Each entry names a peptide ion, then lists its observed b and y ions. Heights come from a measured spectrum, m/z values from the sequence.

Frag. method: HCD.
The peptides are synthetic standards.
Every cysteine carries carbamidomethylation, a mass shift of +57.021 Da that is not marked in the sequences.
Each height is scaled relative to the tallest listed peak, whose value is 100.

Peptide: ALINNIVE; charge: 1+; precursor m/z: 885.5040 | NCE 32
148.06; 1 [y1]
185.13; 37 [b2]
247.13; 13 [y2]
298.21; 29 [b3]
412.26; 28 [b4]
526.30; 100 [b5]
639.38; 66 [b6]
738.45; 6 [b7]

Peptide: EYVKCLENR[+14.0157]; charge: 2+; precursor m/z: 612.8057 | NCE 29
189.13; 5 [y1]
293.11; 48 [b2]
303.18; 20 [y2]
392.18; 6 [b3]
417.22; 49 [y6^2]
432.22; 12 [y3]
466.75; 41 [y7^2]
520.28; 1 [b4]
545.30; 23 [y4]
548.28; 19 [y8^2]
680.31; 4 [b5]
705.33; 100 [y5]
793.39; 2 [b6]
833.43; 65 [y6]
922.43; 3 [b7]
932.50; 23 [y7]
1036.48; 1 [b8]

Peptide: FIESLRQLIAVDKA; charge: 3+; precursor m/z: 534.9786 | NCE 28
218.15; 11 [y2]
261.16; 30 [b2]
333.18; 9 [y3]
390.20; 4 [b3]
432.25; 7 [y4]
437.74; 2 [b7^2]
494.28; 4 [b8^2]
503.28; 22 [y5]
607.37; 17 [y11^2]
616.37; 9 [y6]
671.89; 100 [y12^2]
728.43; 15 [y13^2]
729.45; 13 [y7]
857.51; 4 [y8]
874.48; 4 [b7]
987.56; 4 [b8]